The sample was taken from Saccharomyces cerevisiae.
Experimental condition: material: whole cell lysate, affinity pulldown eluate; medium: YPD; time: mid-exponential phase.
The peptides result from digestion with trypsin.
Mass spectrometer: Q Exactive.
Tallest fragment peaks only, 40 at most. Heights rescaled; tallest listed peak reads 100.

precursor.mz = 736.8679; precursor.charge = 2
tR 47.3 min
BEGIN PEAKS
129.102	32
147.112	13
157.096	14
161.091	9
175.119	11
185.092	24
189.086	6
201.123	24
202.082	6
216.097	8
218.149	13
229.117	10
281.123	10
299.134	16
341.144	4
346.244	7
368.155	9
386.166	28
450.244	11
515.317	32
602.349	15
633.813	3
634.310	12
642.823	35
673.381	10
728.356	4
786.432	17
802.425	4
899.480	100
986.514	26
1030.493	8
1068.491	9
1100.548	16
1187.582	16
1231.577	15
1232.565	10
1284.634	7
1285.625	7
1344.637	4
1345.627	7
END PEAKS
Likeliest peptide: TSPSNSPEASPSLAK
Chance of being right: 99%
Calculated monoisotopic mass: 1471.7155 Da | Mass error: +3.9 ppm | Explained intensity: 79% | Backbone bonds with an ion: 11 of 14 | Source protein: E3 ubiquitin-protein ligase UBR1 (UBR1, P19812) | Protein positions: 291-305 | Neutral mass: 1471.721 Da | Residues whose order the peaks leave open: T1-S2, P11-L13
Annotated peaks: y1 (147.112); y2 (218.149); y5 (515.317); y6 (602.349); y7 (673.381); y8 (802.425); y9 (899.480); y9++ (450.244); y10 (986.514); y11 (1100.548); y12 (1187.582); y13 (1284.634); y13++ (642.823); b2 (189.086); y1-H2O (129.102); y2-NH3 (201.123); y13-H2O++ (633.813); y13-NH3++ (634.310); a2 (161.091); prec-NH3++ (728.356); int. SP-CO (157.096); int. SP (185.092); int. SN (202.082); int. PSN-H2O (281.123); int. PSN (299.134); int. SPSN (386.166)